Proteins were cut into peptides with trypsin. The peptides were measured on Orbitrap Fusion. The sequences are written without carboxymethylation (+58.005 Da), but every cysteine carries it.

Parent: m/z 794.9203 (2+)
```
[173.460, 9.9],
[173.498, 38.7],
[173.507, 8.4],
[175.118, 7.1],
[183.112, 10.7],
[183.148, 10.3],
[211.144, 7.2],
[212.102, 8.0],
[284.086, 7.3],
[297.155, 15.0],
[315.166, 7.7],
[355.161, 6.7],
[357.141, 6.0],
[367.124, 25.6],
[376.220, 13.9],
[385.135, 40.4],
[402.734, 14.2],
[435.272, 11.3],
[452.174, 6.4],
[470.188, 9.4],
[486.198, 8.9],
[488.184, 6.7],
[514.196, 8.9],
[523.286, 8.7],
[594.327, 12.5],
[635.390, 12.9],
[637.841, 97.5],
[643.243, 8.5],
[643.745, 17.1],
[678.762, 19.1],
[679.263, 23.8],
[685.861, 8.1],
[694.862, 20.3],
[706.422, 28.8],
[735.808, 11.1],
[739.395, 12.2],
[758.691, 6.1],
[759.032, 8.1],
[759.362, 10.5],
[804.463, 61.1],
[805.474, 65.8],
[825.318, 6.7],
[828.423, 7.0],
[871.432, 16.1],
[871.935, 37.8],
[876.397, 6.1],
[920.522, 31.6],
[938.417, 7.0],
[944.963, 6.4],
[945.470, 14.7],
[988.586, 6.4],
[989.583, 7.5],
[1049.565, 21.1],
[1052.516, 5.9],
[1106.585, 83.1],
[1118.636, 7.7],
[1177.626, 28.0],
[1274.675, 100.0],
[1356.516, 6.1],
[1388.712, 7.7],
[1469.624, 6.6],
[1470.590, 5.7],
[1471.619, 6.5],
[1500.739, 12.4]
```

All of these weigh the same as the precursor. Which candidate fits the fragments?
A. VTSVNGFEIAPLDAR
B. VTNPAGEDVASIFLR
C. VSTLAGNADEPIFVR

B.

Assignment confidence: 0.99
Peaks accounted for:
| m/z | ion |
|---|---|
| 175.118 | y1+ |
| 183.112 | b2-H2O+ |
| 212.102 | int(NP) |
| 297.155 | b3-H2O+ |
| 315.166 | b3+ |
| 355.161 | int(PAGE) |
| 435.272 | y3+ |
| 470.188 | int(PAGED) |
| 635.390 | y5+ |
| 637.841 | y12++ |
| 685.861 | y13-H2O++ |
| 694.862 | y13++ |
| 706.422 | y6+ |
| 920.522 | y8+ |
| 1049.565 | y9+ |
| 1106.585 | y10+ |
| 1177.626 | y11+ |
| 1274.675 | y12+ |
| 1388.712 | y13+ |